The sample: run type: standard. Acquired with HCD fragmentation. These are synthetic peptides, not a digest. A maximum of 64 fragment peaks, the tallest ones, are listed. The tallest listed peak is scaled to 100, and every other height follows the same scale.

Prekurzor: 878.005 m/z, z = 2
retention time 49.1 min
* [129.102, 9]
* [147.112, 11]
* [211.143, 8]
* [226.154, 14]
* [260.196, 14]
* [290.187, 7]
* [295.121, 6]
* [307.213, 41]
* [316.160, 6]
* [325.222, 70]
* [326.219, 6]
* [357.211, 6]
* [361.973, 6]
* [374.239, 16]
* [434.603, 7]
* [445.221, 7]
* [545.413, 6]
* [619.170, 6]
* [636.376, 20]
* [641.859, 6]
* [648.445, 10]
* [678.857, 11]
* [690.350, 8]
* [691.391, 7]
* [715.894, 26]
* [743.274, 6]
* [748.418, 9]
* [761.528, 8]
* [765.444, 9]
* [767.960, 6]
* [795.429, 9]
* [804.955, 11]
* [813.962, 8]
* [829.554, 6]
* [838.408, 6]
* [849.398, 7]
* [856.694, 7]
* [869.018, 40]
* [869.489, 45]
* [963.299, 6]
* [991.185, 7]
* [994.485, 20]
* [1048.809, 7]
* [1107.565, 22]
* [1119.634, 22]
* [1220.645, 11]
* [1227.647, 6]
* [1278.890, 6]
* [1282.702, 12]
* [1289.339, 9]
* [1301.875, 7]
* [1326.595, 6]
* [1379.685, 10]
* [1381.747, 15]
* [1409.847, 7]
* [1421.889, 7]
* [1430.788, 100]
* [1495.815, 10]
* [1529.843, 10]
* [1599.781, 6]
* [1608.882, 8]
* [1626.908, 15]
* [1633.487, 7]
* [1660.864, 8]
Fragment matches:
  147.112 y1 +K
  260.196 y2 +L
  374.239 y3 +N
  636.376 y5 +YV
  994.485 y8 +DQD
  1107.565 y9 +L
  1220.645 y10 +L
  1430.788 y12 +PL
  715.894 y12++
  1529.843 y13 +V
  765.444 y13++
  1626.908 y14 +P
  813.962 y14++
  226.154 b2 +KP
  325.222 b3 +V
  648.445 b6 +PLL
  761.528 b7 +L
  1119.634 b10 +DQD
  1282.702 b11 +Y
  641.859 b11++
  691.391 b12++ +V
  1495.815 b13 +N
  748.418 b13++
  1608.882 b14 +L
  804.955 b14++
  129.102 y1-H2O
  357.211 y3-NH3
  307.213 b3-H2O
  869.489 precursor-NH3++
  211.143 int(PL)
Leading candidate: KPVPLLLDQDYVNLK
Estimated probability: 0.99
Formula: C82H135N19O23
Cleavages seen: 11 of 14
Observed mass: 1753.995 Da